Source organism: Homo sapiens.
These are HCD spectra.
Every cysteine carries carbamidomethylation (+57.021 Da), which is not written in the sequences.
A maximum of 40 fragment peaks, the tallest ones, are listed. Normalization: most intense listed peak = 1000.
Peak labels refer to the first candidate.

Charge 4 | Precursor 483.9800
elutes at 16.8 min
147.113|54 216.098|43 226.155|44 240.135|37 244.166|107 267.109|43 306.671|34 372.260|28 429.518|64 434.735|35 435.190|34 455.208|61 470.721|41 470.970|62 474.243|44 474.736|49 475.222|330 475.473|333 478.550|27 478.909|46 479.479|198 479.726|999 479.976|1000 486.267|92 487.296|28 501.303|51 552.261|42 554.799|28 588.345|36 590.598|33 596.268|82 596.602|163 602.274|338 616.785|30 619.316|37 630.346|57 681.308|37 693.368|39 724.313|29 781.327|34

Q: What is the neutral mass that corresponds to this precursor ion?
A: Applying (m/z − 1.00728) × 4 yields 1931.891 Da.

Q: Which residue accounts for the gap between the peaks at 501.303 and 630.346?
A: It works out to 129.043, which fits glutamate (E) (residue mass 129.043).

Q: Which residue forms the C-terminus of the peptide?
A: K = lysine.

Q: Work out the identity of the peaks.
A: prec-NH3^4+ iso1 (479.976), prec-NH3^4+ (479.726), y15^3+ (602.274), prec-H2O^4+ (479.479), b15^3+ iso1 (596.602), y2 (244.166), b15^3+ (596.268), y5 (630.346), y1 (147.113), y4 (501.303), y2-H2O (226.155), y9^2+ (552.261), y11^2+ (681.308), y5-H2O^2+ (306.671), b13^2+ (781.327), b11^3+ (435.190), y10^2+ (616.785), y3 (372.260)

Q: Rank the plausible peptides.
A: KGEKEEEN[+0.9840]KDDEEKPK
ID confidence: 0.99
Other contenders: none close

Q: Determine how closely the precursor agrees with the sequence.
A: Calculated m/z 483.9813 implies an error of -2.6 ppm.

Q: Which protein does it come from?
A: Putative heat shock protein HSP 90-beta 2 (HSP90AB2P, Q58FF8), residues 156 to 171.

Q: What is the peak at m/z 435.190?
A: The signal at m/z 435.190 corresponds to b11^3+, namely the first 11 residues (KGEKEEENKDD), charge 3+.